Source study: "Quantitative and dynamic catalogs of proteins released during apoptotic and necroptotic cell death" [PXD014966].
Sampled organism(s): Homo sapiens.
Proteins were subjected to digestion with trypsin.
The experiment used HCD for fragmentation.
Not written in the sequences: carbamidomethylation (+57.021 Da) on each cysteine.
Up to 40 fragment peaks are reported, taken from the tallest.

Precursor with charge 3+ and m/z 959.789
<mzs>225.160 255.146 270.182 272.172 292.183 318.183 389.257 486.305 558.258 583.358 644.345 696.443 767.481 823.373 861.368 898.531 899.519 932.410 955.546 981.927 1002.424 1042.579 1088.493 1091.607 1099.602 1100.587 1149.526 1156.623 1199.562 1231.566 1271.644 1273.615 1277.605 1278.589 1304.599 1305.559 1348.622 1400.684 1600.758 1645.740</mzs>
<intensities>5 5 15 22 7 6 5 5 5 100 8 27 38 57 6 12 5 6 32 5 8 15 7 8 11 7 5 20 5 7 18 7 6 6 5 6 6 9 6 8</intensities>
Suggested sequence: VGLFAEM[+15.9949]THFQAEEDGGSGMALPTLPR 99%
Theoretical neutral mass: 2876.3473 Da; Intensity explained: 70%; Cleavages seen: 16 of 26; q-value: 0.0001; Source protein: Rho guanine nucleotide exchange factor 2 (ARHGEF2, Q92974); Location: 612-638; Species: Homo sapiens; Observed mass: 2876.345 Da
Peak annotations: 583.358 (y5); 767.481 (y7); 955.546 (y9); 696.443 (y6); 272.172 (y2); 1156.623 (y12); 1271.644 (y13); 270.182 (b3); 1042.579 (y10); 898.531 (y8); 1099.602 (y11); 1400.684 (y14); 292.183 (y5^2); 861.368 (b15^2); 1600.758 (y16); 1277.605 (b11); 318.183 (GLF internal); 1348.622 (b12); 981.927 (b19-NH3^2); 255.146 (y2-NH3); 1149.526 (b10); 1304.599 (y24^2); 486.305 (y4)